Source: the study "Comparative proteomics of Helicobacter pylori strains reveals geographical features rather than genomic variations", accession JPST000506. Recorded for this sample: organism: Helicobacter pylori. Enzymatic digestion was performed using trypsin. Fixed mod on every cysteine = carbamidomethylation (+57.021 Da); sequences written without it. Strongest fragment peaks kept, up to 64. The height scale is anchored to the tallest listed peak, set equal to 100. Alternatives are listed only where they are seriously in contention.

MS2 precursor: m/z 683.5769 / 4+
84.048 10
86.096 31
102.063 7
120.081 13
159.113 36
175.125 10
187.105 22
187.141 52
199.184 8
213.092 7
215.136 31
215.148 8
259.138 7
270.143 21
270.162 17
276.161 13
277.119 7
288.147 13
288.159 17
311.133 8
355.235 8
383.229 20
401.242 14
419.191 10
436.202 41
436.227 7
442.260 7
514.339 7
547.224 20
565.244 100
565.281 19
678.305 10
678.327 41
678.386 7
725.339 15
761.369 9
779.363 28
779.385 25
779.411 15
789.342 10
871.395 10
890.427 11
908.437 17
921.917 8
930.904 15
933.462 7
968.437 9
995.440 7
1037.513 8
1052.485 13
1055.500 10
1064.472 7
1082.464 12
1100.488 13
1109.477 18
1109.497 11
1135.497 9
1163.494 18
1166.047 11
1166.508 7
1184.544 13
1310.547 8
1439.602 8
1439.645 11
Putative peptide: SVTLINNENNERYEFETIECTR, 99%
Elemental formula: C114H179N33O43S
Error: +8.4 ppm
Cleavages seen: 13 of 21
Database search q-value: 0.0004
Neutral mass: 2730.278 Da
Fragment annotation: immonium L/I = 86.096; immonium F = 120.081; a2 = 159.113; b2 = 187.105; y2-NH3 = 259.138; b3-H2O = 270.143; EF internal = 277.119; b3 = 288.159; b4-H2O = 383.229; b4 = 401.242; y3 = 436.202; y4-H2O = 547.224; y4 = 565.244; y5 = 678.327; y6-H2O = 761.369; y6 = 779.363; y7 = 908.437; y14-H2O^2+ = 921.917; y14^2+ = 930.904; b16-NH3^2+ = 968.437; y15^2+ = 995.440; y8 = 1055.500; y17-H2O^2+ = 1100.488; y17^2+ = 1109.477; y18^2+ = 1166.047; y9-H2O = 1166.508; y9 = 1184.544